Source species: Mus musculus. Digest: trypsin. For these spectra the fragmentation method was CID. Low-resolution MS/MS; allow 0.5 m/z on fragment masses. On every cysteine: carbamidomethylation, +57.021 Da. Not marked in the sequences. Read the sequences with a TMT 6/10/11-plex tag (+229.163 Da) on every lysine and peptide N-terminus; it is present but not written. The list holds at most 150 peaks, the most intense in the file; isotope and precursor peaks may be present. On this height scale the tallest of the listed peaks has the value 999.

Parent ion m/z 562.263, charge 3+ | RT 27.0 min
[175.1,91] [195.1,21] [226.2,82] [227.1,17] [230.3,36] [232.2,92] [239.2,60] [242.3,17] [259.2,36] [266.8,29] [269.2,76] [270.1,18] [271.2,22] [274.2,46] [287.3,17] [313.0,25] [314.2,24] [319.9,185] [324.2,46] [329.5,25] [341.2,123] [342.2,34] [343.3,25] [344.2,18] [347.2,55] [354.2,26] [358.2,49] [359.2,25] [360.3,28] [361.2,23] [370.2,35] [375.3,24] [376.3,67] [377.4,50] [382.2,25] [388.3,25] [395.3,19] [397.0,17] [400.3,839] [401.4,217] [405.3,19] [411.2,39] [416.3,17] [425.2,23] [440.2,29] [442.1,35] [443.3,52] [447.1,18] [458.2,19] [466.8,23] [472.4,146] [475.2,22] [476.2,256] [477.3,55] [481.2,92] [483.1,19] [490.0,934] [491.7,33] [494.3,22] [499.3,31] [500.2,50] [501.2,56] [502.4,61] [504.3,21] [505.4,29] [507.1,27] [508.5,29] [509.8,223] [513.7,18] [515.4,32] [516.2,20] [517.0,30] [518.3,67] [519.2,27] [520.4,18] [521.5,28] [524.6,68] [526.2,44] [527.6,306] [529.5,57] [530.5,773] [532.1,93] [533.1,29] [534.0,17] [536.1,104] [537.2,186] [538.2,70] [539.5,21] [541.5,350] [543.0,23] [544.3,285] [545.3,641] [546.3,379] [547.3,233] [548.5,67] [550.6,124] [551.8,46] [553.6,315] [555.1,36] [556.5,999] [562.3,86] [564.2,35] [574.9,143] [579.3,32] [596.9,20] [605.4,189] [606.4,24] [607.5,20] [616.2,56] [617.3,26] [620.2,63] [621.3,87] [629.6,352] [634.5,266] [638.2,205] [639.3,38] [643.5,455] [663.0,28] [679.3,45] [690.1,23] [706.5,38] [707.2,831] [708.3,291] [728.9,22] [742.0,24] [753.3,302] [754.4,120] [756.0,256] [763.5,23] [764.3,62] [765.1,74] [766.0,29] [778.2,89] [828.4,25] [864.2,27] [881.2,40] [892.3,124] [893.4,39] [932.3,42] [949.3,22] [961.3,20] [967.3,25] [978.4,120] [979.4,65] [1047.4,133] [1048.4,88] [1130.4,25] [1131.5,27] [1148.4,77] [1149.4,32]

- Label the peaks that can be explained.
  175.1 y1 +R | 400.3 y3 +PQ | 537.2 y4 +H | 638.2 y5 +T | 319.9 y5(2+) | 753.3 y6 +D | 978.4 y8 +PQ | 490.0 y8(2+) | 605.4 y10(2+) +AC | 476.2 b2 +MD | 707.2 b4 +AC | 932.3 b6 +PQ | 1047.4 b7 +D | 1148.4 b8 +T | 574.9 b8(2+) | 643.5 b9(2+) +H | 756.0 b11(2+) +PQ | 621.3 y5-NH3 | 634.5 b9-H2O(2+) | 556.5 prec-H2O(3+) | 401.4 y3 isotope | 477.3 b2 isotope | 538.2 y4 isotope | 639.3 y5 isotope | 708.3 b4 isotope | 754.4 y6 isotope | 979.4 y8 isotope | 1048.4 b7 isotope | 1149.4 b8 isotope

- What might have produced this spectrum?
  {"MDACPQDTHPQR": "99%"}

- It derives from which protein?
  Junctophilin-3 (Jph3, Q9ET77), residues 621 to 632.

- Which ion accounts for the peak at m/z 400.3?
  Assignment for m/z 400.3: y3, i.e. the last 3 residues (PQR), charge 1+.

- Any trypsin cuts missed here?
  No, none.

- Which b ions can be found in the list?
  b2, b4, b6, b7, b8, b9 and b11.